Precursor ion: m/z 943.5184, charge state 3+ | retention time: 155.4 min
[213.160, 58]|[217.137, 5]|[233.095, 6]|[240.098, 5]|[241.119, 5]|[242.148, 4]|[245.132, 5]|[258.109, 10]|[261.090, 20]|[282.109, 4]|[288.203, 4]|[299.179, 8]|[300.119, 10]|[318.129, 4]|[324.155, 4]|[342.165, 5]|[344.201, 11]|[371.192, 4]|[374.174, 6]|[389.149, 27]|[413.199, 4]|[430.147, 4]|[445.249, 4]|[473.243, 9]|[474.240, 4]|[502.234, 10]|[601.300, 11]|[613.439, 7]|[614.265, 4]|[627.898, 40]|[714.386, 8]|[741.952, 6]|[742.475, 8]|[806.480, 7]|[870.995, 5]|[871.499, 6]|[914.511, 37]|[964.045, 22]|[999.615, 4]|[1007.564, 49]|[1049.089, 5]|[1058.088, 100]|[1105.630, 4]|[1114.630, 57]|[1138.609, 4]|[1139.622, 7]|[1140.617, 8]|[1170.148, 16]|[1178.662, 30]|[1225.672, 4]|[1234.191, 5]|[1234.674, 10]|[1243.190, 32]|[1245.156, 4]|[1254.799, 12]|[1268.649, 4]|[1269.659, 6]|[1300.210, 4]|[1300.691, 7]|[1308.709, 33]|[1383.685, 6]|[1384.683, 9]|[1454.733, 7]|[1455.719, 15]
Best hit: VLMEQLTSVSEELDVRKEEVLILR
Posterior probability: 99%
Chemical formula: C123H214N32O41S; Theoretical neutral mass: 2827.5365 Da; Matched intensity: 83%; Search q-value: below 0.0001; Source protein: Unconventional myosin-Va (Myo5a, Q99104); Position in protein: 1247-1270; Order not fixed by the main ion series: V1-L2, L13-D14, V15-R16, K17-E18, V20-I22, L23-R24
Fragment assignments:
[213.160, 58] b2|[217.137, 5] internal LM-CO|[233.095, 6] internal ME-CO|[240.098, 5] internal EQ-H2O|[241.119, 5] n/a|[242.148, 4] internal QL|[245.132, 5] internal LM|[258.109, 10] internal EQ|[261.090, 20] internal ME|[282.109, 4] n/a|[288.203, 4] y2|[299.179, 8] n/a|[300.119, 10] n/a|[318.129, 4] n/a|[324.155, 4] n/a|[342.165, 5] n/a|[344.201, 11] b3|[371.192, 4] internal EQL|[374.174, 6] internal LME|[389.149, 27] internal MEQ|[413.199, 4] n/a|[430.147, 4] n/a|[445.249, 4] a4|[473.243, 9] b4|[474.240, 4] n/a|[502.234, 10] internal LMEQ|[601.300, 11] b5|[613.439, 7] y5|[614.265, 4] n/a|[627.898, 40] y10^2+|[714.386, 8] b6|[741.952, 6] y12^2+|[742.475, 8] y6|[806.480, 7] y13^2+|[870.995, 5] y14^2+|[871.499, 6] y14^2+ isotope|[914.511, 37] y15^2+|[964.045, 22] y16^2+|[999.615, 4] y8|[1007.564, 49] y17^2+|[1049.089, 5] y18-H2O^2+|[1058.088, 100] y18^2+|[1105.630, 4] y19-H2O^2+|[1114.630, 57] y19^2+|[1138.609, 4] n/a|[1139.622, 7] n/a|[1140.617, 8] n/a|[1170.148, 16] y20-NH3^2+|[1178.662, 30] y20^2+|[1225.672, 4] n/a|[1234.191, 5] y21-H2O^2+|[1234.674, 10] y21-NH3^2+|[1243.190, 32] y21^2+|[1245.156, 4] n/a|[1254.799, 12] y10|[1268.649, 4] n/a|[1269.659, 6] n/a|[1300.210, 4] n/a|[1300.691, 7] n/a|[1308.709, 33] y22^2+|[1383.685, 6] n/a|[1384.683, 9] n/a|[1454.733, 7] n/a|[1455.719, 15] n/a

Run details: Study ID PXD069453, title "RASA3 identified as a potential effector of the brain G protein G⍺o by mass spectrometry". The sample was sourced from Mus musculus. Sample conditions: material: whole brain lysate immunoprecipitate; treatment: control IgG IP; extract: gel plug in-gel tryptic digest. The proteins underwent trypsin digestion. The instrument in this experiment was Q Exactive Plus.